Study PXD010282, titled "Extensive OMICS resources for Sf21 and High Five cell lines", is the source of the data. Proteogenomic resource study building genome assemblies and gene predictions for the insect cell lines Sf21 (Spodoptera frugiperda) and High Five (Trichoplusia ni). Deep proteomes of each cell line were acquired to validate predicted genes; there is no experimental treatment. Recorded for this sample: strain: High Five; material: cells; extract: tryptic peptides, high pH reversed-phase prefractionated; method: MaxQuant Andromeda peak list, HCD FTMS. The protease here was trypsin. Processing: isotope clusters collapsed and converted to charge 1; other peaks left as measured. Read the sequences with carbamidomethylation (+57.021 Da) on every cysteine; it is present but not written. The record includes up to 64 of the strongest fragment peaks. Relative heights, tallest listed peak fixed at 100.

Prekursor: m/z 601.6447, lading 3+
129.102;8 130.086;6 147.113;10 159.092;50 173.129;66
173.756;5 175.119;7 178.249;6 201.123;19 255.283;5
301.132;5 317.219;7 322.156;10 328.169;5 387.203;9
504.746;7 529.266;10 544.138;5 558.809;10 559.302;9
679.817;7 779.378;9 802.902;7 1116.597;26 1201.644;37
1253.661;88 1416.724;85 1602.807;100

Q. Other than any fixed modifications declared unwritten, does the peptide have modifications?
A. None.

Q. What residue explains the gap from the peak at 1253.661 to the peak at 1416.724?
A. Difference 163.063, in line with tyrosine (Y) (residue mass 163.063).

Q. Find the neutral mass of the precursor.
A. Result 1801.912 Da; calc: (m/z − 1.00728) × 3.

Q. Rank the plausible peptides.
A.
* SLWYHGTLNREEAVK | 99%

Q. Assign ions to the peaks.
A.
147.113  y1+
317.219  y3+
1116.597  y10+
558.809  y10++
1253.661  y11+
1416.724  y12+
1602.807  y13+
201.123  b2+
387.203  b3+
779.378  b13++
129.102  y1-H2O+
130.086  y1-NH3+
173.129  a2+
301.132  internal YH
159.092  immonium W